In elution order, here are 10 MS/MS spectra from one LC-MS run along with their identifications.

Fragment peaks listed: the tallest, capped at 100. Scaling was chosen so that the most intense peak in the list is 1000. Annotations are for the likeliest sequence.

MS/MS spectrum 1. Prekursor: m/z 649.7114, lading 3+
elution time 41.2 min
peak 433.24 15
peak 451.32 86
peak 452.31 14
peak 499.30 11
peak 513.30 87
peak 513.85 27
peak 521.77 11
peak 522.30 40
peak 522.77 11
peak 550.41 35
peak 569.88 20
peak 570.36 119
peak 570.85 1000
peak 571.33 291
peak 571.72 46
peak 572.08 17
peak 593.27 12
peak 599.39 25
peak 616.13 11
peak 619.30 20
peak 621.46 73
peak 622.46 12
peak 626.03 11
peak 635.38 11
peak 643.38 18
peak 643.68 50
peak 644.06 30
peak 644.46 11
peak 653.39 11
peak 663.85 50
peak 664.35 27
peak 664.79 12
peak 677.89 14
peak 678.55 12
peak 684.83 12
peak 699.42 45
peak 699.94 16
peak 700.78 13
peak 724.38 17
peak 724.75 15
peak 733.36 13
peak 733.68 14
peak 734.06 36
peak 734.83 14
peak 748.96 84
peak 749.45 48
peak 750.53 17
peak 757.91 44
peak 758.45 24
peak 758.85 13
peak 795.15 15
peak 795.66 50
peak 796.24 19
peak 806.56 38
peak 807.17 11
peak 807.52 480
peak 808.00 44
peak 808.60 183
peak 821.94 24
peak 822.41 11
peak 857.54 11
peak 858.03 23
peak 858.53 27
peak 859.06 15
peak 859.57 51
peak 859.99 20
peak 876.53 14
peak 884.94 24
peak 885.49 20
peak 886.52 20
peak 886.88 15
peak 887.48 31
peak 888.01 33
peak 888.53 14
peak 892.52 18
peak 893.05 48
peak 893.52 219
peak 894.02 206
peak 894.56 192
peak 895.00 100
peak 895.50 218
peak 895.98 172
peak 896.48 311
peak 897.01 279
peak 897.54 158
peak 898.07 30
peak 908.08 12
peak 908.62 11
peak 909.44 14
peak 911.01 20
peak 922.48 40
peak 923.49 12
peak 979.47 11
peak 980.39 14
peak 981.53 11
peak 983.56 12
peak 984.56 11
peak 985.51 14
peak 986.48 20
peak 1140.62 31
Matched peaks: 451.32 y1 +K[+304.2071]; 550.41 y2 +V; 621.46 y3 +A; 807.52 y5 +GE; 922.48 y6 +D; 757.91 y8^2 +C[+57.0215]K[+304.2071]; 513.30 b3^2 +[+304.2071]-QC[+57.0215]K[+304.2071]; 1140.62 b4 +D; 570.85 b4^2; 599.39 b5^2 +G; 663.85 b6^2 +E; 699.42 b7^2 +A; 748.96 b8^2 or y8-H2O^2; 452.31 y1 isotope; 622.46 y3 isotope; 923.49 y6 isotope
Best match: [+304.2071]-QC[+57.0215]K[+304.2071]DGEAVK[+304.2071] 99%
Share of listed intensity explained: 35% | Bonds covered: 7 of 8 | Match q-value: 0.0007 | Source protein: Defensin beta 118 (DEFB118, Q95LI0)

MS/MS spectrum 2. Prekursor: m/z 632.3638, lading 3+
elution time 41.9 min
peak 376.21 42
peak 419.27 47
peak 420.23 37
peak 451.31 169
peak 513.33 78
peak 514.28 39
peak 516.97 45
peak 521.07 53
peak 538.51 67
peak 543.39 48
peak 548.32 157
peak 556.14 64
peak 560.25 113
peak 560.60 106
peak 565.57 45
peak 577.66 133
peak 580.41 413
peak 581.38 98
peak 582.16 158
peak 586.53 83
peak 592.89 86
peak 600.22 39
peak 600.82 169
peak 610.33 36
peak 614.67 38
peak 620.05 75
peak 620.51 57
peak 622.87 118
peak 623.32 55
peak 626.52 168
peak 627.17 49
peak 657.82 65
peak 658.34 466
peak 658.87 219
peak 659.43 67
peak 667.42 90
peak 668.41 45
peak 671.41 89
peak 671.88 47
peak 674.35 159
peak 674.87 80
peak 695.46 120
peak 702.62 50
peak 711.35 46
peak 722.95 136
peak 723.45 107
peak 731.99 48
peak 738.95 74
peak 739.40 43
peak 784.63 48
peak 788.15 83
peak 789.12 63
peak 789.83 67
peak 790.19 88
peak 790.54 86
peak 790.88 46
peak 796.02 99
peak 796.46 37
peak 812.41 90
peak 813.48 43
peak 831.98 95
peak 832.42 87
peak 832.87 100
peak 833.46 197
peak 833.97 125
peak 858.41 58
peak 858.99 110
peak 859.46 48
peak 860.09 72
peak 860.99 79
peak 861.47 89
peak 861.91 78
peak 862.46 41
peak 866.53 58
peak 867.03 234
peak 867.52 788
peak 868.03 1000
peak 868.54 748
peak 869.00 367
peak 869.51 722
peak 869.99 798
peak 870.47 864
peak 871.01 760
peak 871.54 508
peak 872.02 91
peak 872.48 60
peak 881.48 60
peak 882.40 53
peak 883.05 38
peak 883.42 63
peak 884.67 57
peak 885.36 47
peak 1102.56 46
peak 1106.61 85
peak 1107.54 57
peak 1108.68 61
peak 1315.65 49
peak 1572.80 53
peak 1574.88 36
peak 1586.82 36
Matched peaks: 451.31 y1 +K[+304.2071]; 580.41 y2 +E; 695.46 y3 +D; 592.89 y5^2 +GK[+304.2071]; 674.35 y6^2 +Y; 738.95 y7^2 +E; 419.27 b1 +[+304.2071]-N; 548.32 b2 +E; 711.35 b3 +Y; 600.82 b5^2 +GK[+304.2071]; 1315.65 b6 +D; 658.34 b6^2; 722.95 b7^2 +E; 626.52 parent-H2O^3; 581.38 y2 isotope
Best match: [+304.2071]-NEYGK[+304.2071]DEK[+304.2071] 90%
Share of listed intensity explained: 16% | Bonds covered: 6 of 7 | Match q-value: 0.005 | Source protein: Tyrosine-protein kinase receptor (NTRK2, F7DGW1)

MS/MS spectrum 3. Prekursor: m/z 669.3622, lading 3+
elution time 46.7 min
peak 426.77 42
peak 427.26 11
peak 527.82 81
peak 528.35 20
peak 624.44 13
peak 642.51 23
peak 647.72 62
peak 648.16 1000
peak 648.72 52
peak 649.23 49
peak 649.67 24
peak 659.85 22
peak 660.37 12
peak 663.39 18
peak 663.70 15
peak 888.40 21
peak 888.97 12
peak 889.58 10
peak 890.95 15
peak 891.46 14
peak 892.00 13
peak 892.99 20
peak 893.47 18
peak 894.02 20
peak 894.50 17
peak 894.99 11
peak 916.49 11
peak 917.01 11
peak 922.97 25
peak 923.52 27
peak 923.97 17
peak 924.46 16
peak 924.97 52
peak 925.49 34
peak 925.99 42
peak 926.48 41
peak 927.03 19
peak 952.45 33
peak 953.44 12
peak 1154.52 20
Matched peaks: 952.45 y7; 426.77 b2^2 +[+304.2071]-K[+304.2071]D; 527.82 b4^2 +SD; 953.44 y7 isotope
Best match: [+304.2071]-K[+304.2071]DSDFQM[+15.9949]NQLR 90%
Share of listed intensity explained: 8% | Bonds covered: 2 of 10 | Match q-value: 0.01

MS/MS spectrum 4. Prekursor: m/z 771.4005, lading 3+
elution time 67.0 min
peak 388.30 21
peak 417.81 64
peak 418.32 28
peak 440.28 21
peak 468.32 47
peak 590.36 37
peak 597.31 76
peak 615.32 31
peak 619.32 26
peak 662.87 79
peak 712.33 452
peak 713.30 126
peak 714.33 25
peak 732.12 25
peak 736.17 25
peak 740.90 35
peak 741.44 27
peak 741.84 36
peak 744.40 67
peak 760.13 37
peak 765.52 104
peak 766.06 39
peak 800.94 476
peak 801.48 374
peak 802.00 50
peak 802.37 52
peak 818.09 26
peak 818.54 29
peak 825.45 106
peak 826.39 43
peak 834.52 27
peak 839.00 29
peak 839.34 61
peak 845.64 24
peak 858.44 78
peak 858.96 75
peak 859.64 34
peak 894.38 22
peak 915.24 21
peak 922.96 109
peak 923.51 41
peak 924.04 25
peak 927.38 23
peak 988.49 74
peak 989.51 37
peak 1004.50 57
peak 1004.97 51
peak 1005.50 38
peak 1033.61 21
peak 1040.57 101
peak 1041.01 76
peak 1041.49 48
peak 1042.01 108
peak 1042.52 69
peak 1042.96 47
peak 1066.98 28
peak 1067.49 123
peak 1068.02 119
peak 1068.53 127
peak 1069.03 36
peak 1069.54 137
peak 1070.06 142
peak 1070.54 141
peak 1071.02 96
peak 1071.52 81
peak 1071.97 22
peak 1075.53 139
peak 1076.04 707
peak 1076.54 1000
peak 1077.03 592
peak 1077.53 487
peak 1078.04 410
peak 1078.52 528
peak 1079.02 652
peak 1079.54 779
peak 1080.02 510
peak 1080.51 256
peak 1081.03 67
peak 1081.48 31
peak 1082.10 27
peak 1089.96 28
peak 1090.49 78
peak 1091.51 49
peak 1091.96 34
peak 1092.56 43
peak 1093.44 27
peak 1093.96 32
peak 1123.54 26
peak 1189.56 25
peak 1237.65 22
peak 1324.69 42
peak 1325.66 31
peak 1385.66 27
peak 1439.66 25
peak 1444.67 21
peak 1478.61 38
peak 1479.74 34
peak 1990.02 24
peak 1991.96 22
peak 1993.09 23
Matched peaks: 834.52 y4; 1123.54 y6 +C[+57.0215]E; 1237.65 y7 +N; 619.32 y7^2; 1324.69 y8 +S; 662.87 y8^2; 744.40 y9^2 +Y; 800.94 y10^2 +L; 858.44 y11^2 +D; 922.96 y12^2 +E; 468.32 b1 +[+304.2071]-Y; 597.31 b2 +E; 712.33 b3 +D; 825.45 b4 +L; 988.49 b5 +Y; 1075.53 b6 +S; 1189.56 b7 +N; 1478.61 b9 +C[+57.0215]E; 1069.54 b12^2 +NLK[+304.2071]; 590.36 y2-NH3; 440.28 a1; 765.52 parent-H2O^3; 713.30 b3 isotope; 826.39 b4 isotope; 989.51 b5 isotope; 1325.66 y8 isotope; 1479.74 b9 isotope
Best match: [+304.2071]-YEDLYSNC[+57.0215]ENLK[+304.2071]R 90%
Share of listed intensity explained: 21% | Bonds covered: 9 of 12 | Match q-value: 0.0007

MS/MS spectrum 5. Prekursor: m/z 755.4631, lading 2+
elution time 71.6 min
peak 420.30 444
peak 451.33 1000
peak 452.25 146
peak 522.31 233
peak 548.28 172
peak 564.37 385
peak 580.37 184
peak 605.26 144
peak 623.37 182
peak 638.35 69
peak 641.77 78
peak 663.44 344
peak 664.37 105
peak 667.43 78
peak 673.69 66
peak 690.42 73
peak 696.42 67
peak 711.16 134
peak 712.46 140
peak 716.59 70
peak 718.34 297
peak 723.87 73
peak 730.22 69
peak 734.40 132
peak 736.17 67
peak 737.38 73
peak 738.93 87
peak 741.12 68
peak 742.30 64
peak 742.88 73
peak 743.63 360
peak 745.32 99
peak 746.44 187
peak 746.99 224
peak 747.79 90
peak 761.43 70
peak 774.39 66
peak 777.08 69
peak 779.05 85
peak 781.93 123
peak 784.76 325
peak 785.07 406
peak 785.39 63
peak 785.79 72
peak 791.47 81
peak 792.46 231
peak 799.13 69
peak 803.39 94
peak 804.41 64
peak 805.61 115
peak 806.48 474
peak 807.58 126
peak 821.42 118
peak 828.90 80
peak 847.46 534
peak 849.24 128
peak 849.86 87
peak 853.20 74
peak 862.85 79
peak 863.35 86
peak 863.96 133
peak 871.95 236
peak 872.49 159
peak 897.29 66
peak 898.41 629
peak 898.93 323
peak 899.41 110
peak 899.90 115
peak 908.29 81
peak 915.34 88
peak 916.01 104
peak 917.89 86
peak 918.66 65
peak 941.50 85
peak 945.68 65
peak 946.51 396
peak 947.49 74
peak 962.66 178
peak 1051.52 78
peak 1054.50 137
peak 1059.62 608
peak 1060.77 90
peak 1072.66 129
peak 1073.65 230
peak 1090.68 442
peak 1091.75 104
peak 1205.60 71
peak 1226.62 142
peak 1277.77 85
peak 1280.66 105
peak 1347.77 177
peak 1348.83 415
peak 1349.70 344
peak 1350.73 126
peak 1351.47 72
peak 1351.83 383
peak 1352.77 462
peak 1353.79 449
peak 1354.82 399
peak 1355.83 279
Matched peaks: 451.33 y1 +K[+304.2071]; 564.37 y2 +L; 663.44 y3 +V; 792.46 y4 +E; 962.66 y6 +GL; 1090.68 y7 +Q; 420.30 b1 +[+304.2071]-D; 548.28 b2 +Q; 605.26 b3 +G; 718.34 b4 +L; 847.46 b5 +E; 946.51 b6 +V; 1059.62 b7 +L; 945.68 y6-NH3; 1072.66 y7-H2O; 1073.65 y7-NH3; 690.42 a4; 746.44 parent-H2O^2; 452.25 y1 isotope; 664.37 y3 isotope; 947.49 b6 isotope; 1060.77 b7 isotope; 1091.75 y7 isotope
Best match: [+304.2071]-DQGLEVLK[+304.2071] 99%
Share of listed intensity explained: 35% | Bonds covered: 7 of 7 | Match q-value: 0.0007 | Source protein: Membrane-bound transcription factor site-1 protease (MBTPS1, G7NPE6)

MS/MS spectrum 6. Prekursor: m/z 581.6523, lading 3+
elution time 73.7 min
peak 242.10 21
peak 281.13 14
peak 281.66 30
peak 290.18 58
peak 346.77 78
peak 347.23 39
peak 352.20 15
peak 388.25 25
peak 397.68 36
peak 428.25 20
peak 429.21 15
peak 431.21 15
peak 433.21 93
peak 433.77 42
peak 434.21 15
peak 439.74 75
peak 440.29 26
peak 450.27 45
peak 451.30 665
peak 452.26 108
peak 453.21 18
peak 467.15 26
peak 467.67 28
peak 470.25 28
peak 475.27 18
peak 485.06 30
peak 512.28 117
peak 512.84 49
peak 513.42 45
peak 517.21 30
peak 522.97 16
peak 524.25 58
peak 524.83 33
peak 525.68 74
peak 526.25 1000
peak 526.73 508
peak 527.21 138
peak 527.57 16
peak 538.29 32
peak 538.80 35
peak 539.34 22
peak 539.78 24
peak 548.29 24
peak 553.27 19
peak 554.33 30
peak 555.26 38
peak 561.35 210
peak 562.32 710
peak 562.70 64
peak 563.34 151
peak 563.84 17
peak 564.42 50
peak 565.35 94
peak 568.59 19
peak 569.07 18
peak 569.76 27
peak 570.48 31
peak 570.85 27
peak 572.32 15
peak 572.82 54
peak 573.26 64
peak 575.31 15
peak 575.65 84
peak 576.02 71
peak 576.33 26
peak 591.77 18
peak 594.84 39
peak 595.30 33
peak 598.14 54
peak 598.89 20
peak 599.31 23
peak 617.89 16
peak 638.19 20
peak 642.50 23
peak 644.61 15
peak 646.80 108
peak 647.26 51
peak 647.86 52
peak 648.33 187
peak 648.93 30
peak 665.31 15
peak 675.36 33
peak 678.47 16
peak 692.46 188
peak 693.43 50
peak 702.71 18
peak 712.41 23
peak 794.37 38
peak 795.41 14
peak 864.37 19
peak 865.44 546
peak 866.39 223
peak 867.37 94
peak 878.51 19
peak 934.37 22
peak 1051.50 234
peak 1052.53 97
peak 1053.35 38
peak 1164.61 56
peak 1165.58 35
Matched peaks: 451.30 y1 +K[+304.2071]; 692.46 y3 +LQ; 439.74 y4^2 +W; 794.37 b4; 865.44 b5 +A; 433.21 b5^2; 1051.50 b6 +W; 526.25 b6^2; 1164.61 b7 +L; 561.35 y2-H2O; 562.32 y2-NH3; 648.33 b3-NH3; 575.65 parent-H2O^3; 452.26 y1 isotope; 693.43 y3 isotope; 795.41 b4 isotope; 866.39 b5 isotope; 1052.53 b6 isotope; 1165.58 b7 isotope
Best match: [+304.2071]-EAC[+57.0215]EAWLQK[+304.2071] 99%
Share of listed intensity explained: 57% | Bonds covered: 5 of 8 | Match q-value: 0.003

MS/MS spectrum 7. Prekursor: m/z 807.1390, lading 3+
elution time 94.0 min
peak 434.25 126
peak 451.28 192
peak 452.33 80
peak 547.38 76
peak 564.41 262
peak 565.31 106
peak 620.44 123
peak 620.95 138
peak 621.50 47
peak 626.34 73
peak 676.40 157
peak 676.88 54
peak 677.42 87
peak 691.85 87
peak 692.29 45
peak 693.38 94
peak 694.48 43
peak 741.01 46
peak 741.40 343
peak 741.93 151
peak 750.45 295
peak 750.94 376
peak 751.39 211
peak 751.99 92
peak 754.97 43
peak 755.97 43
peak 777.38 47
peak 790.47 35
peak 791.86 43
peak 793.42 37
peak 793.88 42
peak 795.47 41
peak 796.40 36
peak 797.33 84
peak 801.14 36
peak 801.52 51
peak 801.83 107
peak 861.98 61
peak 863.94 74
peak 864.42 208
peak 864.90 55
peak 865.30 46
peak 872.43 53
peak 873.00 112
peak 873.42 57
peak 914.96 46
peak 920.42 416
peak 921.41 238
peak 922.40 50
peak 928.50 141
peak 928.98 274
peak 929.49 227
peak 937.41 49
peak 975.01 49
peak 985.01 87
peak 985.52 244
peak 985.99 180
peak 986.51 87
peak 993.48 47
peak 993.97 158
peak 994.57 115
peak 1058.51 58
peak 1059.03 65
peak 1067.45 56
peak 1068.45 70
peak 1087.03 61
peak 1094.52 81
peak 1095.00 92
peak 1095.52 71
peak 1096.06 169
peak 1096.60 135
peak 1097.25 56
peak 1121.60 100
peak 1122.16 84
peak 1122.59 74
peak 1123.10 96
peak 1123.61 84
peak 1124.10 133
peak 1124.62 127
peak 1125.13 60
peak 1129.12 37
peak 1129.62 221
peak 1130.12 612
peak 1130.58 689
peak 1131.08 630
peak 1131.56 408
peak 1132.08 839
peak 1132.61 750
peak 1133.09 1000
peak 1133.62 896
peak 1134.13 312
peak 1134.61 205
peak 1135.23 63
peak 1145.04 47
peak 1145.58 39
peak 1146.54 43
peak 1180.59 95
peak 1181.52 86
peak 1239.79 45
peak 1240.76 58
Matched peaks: 451.28 y1 +K[+304.2071]; 564.41 y2 +L; 693.38 y3 +E; 1239.79 y5 +K[+304.2071]N; 620.44 y5^2; 676.88 y6^2 +I; 750.94 y7^2 +F; 873.00 y9^2 +ED; 993.97 y11^2 +LE; 434.25 b1 +[+304.2071]-E; 676.40 b3 +LE; 920.42 b5 +ED; 1067.45 b6 +F; 1180.59 b7 +I; 790.47 y4-NH3; 452.33 y1 isotope; 565.31 y2 isotope; 694.48 y3 isotope; 921.41 b5 isotope; 1181.52 b7 isotope
Best match: [+304.2071]-ELEEDFIK[+304.2071]NELK[+304.2071] 90%
Share of listed intensity explained: 18% | Bonds covered: 8 of 11 | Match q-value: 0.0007

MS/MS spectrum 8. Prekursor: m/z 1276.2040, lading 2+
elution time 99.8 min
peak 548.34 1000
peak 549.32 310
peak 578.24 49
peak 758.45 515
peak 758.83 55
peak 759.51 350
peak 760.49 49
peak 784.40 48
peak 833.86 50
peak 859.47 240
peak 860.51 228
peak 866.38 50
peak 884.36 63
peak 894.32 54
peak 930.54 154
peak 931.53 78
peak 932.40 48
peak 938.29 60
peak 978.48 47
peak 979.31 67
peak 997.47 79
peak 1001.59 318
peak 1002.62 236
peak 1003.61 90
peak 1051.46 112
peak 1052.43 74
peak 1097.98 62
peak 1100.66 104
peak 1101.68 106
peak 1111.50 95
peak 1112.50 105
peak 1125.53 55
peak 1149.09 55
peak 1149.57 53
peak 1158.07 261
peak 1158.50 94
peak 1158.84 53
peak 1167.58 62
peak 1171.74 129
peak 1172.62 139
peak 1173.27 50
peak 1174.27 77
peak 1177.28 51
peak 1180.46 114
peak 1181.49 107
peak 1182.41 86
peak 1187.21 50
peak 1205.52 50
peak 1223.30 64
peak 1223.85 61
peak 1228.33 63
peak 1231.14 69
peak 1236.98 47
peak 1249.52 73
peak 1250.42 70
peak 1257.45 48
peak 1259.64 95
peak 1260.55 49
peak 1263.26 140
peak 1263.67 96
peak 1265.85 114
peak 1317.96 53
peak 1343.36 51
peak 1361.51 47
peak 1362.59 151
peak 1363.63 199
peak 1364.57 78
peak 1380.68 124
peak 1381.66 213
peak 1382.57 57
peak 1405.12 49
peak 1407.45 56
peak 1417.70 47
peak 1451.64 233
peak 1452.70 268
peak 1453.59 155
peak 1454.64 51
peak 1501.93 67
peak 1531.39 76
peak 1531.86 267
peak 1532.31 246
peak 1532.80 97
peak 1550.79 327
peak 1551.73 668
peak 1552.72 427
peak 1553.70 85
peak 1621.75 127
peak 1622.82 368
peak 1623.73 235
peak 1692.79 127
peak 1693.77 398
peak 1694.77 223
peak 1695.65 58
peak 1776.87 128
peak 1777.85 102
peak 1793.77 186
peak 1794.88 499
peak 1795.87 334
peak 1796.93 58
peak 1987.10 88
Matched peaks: 548.34 y2 +PK[+304.2071]; 758.45 y4 +PI; 859.47 y5 +T; 930.54 y6 +A; 1001.59 y7 +A; 1100.66 y8 +V; 1171.74 y9 +A; 578.24 b3 +[+304.2071]-GTD; 938.29 b6 +EC[+57.0215]A; 1051.46 b7 +I; 1180.46 b8 +E; 1380.68 b10 +SI; 1451.64 b11 +A; 1550.79 b12 +V; 1621.75 b13 +A; 1692.79 b14 +A; 1793.77 b15 +T; 1249.52 b9-H2O; 1362.59 b10-H2O; 549.32 y2 isotope; 931.53 y6 isotope; 1002.62 y7 isotope; 1052.43 b7 isotope; 1181.49 b8 isotope; 1250.42 b9-H2O isotope
Best match: [+304.2071]-GTDEC[+57.0215]AIESIAVAATPIPK[+304.2071] 99%
Share of listed intensity explained: 35% | Bonds covered: 11 of 18 | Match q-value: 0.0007

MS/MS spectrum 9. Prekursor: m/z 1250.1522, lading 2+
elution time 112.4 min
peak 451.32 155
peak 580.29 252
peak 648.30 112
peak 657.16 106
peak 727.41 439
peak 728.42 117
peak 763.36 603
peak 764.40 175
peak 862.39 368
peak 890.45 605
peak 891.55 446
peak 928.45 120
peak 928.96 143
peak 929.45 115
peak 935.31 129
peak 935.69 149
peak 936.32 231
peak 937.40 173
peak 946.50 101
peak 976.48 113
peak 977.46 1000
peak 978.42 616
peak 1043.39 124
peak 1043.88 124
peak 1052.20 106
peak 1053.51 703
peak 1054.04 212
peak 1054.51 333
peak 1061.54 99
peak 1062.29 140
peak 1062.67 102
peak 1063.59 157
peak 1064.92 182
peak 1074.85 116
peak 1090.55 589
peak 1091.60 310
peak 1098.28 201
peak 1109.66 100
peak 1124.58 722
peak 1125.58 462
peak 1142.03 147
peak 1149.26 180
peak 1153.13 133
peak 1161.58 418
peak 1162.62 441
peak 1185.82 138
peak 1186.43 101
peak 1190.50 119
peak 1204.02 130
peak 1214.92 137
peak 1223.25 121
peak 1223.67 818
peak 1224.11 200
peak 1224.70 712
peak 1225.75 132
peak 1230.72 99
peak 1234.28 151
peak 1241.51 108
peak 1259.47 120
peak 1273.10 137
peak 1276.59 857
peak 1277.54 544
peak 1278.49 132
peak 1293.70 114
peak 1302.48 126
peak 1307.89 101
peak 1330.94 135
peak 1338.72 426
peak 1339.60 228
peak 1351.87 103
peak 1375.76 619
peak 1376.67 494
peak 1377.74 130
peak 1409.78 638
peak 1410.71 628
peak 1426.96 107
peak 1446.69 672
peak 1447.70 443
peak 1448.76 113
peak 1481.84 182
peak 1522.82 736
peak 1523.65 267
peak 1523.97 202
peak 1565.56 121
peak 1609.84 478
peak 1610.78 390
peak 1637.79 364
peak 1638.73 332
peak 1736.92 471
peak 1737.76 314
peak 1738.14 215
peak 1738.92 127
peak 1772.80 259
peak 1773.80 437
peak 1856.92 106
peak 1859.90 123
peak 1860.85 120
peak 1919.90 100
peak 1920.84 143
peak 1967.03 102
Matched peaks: 451.32 y1 +K[+304.2071]; 580.29 y2 +E; 727.41 y3 +F; 890.45 y4 +Y; 1053.51 y5 +Y; 1124.58 y6 +A; 1223.67 y7 +V; 1338.72 y8 +D; 1409.78 y9 +A; 1522.82 y10 +I; 1637.79 y11 +D; 1736.92 y12 +V; 648.30 b3 +[+304.2071]-TQN; 763.36 b4 +D; 862.39 b5 +V; 977.46 b6 +D; 1090.55 b7 +I; 1161.58 b8 +A; 1276.59 b9 +D; 1375.76 b10 +V; 1446.69 b11 +A; 1609.84 b12 +Y; 1772.80 b13 +Y; 1919.90 b14 +F; 728.42 y3 isotope; 764.40 b4 isotope; 891.55 y4 isotope; 978.42 b6 isotope; 1091.60 b7 isotope; 1125.58 y6 isotope; 1277.54 b9 isotope; 1339.60 y8 isotope; 1376.67 b10 isotope; 1410.71 y9 isotope; 1447.70 b11 isotope; 1523.65 y10 isotope; 1610.78 b12 isotope; 1638.73 y11 isotope; 1737.76 y12 isotope; 1920.84 b14 isotope
Best match: [+304.2071]-TQNDVDIADVAYYFEK[+304.2071] 99%
Share of listed intensity explained: 66% | Bonds covered: 13 of 15 | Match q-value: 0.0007

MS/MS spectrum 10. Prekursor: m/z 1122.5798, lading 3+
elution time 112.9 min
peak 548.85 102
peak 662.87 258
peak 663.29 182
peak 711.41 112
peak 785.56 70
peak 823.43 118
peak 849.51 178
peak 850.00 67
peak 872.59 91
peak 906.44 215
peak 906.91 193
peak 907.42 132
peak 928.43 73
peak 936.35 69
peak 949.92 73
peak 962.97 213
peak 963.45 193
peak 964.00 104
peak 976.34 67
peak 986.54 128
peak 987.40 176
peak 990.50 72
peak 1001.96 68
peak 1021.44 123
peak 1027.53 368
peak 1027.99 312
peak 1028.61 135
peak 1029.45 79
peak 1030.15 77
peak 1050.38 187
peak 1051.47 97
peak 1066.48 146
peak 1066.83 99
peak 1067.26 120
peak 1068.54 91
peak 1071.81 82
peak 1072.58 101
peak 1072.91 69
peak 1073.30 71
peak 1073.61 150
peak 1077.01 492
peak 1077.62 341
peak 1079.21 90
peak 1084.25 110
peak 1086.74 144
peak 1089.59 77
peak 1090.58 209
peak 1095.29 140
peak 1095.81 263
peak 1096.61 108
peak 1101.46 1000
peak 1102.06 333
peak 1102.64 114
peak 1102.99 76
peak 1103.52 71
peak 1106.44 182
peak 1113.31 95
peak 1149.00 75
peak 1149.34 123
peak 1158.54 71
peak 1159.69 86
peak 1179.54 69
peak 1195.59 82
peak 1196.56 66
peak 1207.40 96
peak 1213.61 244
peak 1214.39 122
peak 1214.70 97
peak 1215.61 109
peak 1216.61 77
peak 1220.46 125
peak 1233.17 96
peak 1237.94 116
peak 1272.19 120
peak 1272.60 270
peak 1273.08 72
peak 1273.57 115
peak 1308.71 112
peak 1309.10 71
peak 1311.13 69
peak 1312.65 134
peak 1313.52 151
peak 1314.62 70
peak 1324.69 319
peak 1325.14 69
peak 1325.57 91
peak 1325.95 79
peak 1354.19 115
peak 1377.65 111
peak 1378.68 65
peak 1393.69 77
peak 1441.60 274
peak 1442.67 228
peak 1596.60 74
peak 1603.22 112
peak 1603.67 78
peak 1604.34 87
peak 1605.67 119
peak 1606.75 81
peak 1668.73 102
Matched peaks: 823.43 y6; 936.35 y7 +L; 1050.38 y8 +N; 1213.61 y9 +Y; 1312.65 y10 +V; 1441.60 y11 +E; 1668.73 y13 +NI; 1021.44 y16^2 +PFE; 548.85 b4^2; 1324.69 b6 +VE; 662.87 b6^2; 711.41 b7^2 +P; 906.44 b10^2 +FEN; 962.97 b11^2 +I; 1027.53 b12^2 +E; 1077.01 b13^2 +V; 1158.54 b14^2 +Y; 1272.60 b16^2 +NL; 1596.60 b21^2; 849.51 b9^2 or b2-NH3; 1195.59 b5 or y9-H2O; 1051.47 y8 isotope; 1442.67 y11 isotope
Best match: [+304.2071]-EK[+304.2071]TEVEPFENIEVYNLM[+15.9949]C[+57.0215]DLLR 99%
Share of listed intensity explained: 31% | Bonds covered: 12 of 21 | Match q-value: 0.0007

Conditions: Sample organism: Macaca mulatta. Conditions of this sample: run type: fraction series; material: seminal fluid; mixed conditions: pre-THC, moderate THC, heavy THC and post-discontinuation samples plus pooled reference. Digestion was done with trypsin. These spectra were measured on Orbitrap Fusion. Fragment masses are of low resolution, good to about 0.5 m/z.